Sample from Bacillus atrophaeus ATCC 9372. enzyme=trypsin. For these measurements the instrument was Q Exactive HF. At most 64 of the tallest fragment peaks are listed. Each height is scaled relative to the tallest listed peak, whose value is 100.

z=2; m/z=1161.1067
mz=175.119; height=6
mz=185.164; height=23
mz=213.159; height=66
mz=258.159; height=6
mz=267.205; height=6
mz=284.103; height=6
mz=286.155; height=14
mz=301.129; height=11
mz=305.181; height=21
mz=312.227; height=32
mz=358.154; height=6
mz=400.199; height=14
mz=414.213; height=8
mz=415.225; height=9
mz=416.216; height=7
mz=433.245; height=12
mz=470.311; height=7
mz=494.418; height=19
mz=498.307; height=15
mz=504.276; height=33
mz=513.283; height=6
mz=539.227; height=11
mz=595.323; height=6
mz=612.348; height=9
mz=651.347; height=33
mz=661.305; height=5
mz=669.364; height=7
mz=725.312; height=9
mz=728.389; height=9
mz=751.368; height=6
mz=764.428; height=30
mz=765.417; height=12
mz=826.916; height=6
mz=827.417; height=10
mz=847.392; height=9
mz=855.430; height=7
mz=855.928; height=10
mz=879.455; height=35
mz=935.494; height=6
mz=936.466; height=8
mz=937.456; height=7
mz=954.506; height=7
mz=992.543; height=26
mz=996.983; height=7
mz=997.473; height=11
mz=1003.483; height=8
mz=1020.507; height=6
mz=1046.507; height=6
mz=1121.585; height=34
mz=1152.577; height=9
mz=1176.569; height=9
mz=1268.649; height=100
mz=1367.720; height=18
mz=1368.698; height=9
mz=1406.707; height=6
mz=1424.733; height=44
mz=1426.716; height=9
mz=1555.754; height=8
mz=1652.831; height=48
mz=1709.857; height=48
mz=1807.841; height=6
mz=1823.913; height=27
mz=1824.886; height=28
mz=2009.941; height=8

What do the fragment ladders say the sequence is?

A neutral mass of 2320.199 Da follows from the precursor at m/z 1161.1067 with charge 2+.

y series, reading in from the C-terminus, initial value water plus a proton (19.018):
y 305.181: +286.163 = residues not identified by this step
y 433.245: +128.064 = Q
y 504.276: +71.031 = A
y 651.347: +147.071 = F
y 764.428: +113.081 = L/I
y 879.455: +115.027 = D
y 992.543: +113.088 = L/I
y 1121.585: +129.042 = E
y 1268.649: +147.064 = F
y 1367.720: +99.071 = V
y 1424.733: +57.013 = G
y 1652.831: +228.098 = a gap consistent with D + L/I, or E + V, or M + P, or N + N
y 1709.857: +57.026 = G
y 1823.913: +114.056 = N
Final y -> MH+: 497.29 = residues not identified by this step

Start at 1.007 (a proton) and follow the b series from the N-terminus:
b2 213.159: +212.152 = a gap consistent with L/I + V
b3 312.227: +99.068 = V
b4 498.307: +186.080 = W
b5 612.348: +114.041 = N
b6 669.364: +57.016 = G

Result: [212.152 Da]VWNG[228.098 Da]GVFELDLFAQ[286.163 Da], incomplete where a mass is shown. Each L may be isoleucine.

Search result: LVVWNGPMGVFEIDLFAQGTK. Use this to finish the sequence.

- LV: calculated 212.152, observed 212.152
- PM: calculated 228.093, observed 228.098
- GTK: calculated 286.164, observed 286.163
The whole peptide comes to 2320.193 Da, against 2320.199 measured.

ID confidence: almost certain
Peak assignments: a(2) at 185.164, b(2) at 213.159, internal VW-28 at 258.159, internal VW at 286.155, internal WN at 301.129, y(3) at 305.181, b(3) at 312.227, internal VWN at 400.199, y(4)-18 at 415.225, y(4)-17 at 416.216, y(4) at 433.245, a(4) at 470.311, b(4) at 498.307, y(5) at 504.276, b(5)-17 at 595.323, b(5) at 612.348, y(6) at 651.347, b(6) at 669.364, y(7) at 764.428, y(15)(2+) at 826.916, y(15)(2+)+i at 827.417, y(16)(2+) at 855.430, y(16)(2+)+i at 855.928, y(8) at 879.455, b(9)-18 at 936.466, b(9)-17 at 937.456, y(9) at 992.543, y(18)-17(2+) at 996.983, y(19)-17(2+) at 1046.507, y(10) at 1121.585, parent-17(2+) at 1152.577, y(11) at 1268.649, y(12) at 1367.720, y(13)-18 at 1406.707, y(13) at 1424.733, y(15) at 1652.831, y(16) at 1709.857, y(17) at 1823.913